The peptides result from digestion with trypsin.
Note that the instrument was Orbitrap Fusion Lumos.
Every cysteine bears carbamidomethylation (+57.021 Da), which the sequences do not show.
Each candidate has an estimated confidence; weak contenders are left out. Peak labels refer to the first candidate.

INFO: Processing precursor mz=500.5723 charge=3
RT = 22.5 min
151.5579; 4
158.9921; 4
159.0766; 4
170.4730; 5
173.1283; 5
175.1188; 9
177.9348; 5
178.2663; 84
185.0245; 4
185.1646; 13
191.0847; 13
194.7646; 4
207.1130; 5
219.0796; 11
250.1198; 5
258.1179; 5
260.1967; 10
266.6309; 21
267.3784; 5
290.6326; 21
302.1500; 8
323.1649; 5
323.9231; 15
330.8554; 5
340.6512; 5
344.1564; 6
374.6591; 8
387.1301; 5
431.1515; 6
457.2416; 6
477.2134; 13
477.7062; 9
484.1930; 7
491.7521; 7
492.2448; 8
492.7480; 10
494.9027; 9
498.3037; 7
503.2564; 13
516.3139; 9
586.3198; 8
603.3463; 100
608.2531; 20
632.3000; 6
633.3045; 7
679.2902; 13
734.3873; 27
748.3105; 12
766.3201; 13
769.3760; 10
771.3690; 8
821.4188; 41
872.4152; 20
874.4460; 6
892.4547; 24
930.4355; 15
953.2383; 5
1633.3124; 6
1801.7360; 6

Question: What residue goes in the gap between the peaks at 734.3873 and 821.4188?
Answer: The two peaks differ by 87.0315; this matches serine (S), residue mass 87.0320.

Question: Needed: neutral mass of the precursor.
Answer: Mass (neutral) 1498.695 Da, computed as (m/z − 1.00728) × 3.

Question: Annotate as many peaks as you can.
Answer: 159.0766 (AS internal) | 191.0847 (SM-CO internal) | 219.0796 (SM internal) | 260.1967 (y(2)) | 344.1564 (SQQ internal) | 374.6591 (b(7)-H2O²⁺) | 457.2416 (SQQL internal) | 477.2134 (b(4)) | 484.1930 (b(9)-NH3²⁺) | 498.3037 (y(4)-H2O) | 516.3139 (y(4)) | 586.3198 (y(5)-NH3) | 603.3463 (y(5)) | 608.2531 (b(5)) | 679.2902 (b(6)) | 734.3873 (y(6)) | 748.3105 (b(7)-H2O) | 766.3201 (b(7)) | 821.4188 (y(7)) | 874.4460 (y(8)-H2O) | 892.4547 (y(8))

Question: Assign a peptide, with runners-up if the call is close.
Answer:
- M[Oxidation]KNSMASMSQQLK (prob. 0.95)

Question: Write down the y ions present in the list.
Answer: y2, y4, y5, y6, y7 and y8.

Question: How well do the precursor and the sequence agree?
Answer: Theoretical m/z = 500.5720, thus error = +0.6 ppm.

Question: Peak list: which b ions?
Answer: b4, b5, b6 and b7.

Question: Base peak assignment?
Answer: It is y(5) at m/z 603.3463: the last 5 residues (SQQLK), charge 1+.